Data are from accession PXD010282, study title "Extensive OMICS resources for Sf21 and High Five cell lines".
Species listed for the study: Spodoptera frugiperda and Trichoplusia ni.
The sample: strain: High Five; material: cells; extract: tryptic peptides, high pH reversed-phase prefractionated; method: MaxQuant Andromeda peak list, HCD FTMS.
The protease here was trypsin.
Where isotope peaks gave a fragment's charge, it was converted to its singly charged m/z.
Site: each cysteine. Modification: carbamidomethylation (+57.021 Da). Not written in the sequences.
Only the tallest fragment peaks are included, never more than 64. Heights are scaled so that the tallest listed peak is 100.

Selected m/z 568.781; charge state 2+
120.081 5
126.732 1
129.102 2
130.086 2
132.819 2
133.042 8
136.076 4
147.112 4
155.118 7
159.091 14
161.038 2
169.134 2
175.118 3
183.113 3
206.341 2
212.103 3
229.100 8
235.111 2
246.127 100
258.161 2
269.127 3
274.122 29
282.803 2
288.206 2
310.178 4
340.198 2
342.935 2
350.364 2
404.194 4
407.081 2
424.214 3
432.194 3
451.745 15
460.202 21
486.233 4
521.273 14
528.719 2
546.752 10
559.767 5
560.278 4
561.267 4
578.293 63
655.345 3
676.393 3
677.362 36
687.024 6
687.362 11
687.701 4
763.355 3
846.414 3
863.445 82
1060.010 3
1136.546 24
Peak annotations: 147.112 = y1 | 310.178 = y2 | 424.214 = y3 | 521.273 = y4 | 578.293 = y5 | 677.362 = y6 | 863.445 = y7 | 274.122 = b2 | 460.202 = b3 | 129.102 = y1-H2O | 130.086 = y1-NH3 | 561.267 = y5-NH3 | 846.414 = y7-NH3 | 133.042 = a1 | 246.127 = a2 | 559.767 = precursor-H2O 2+ | 560.278 = precursor-NH3 2+ | 212.103 = int PN | 269.127 = int GPN | 136.076 = imm. Y | 159.091 = imm. W
Putative IDs:
#1 CLWVGPNYK: 99%
Modified residues: only the fixed ones
Chemical formula: C53H77N13O13S
Measured neutral mass: 1135.547 Da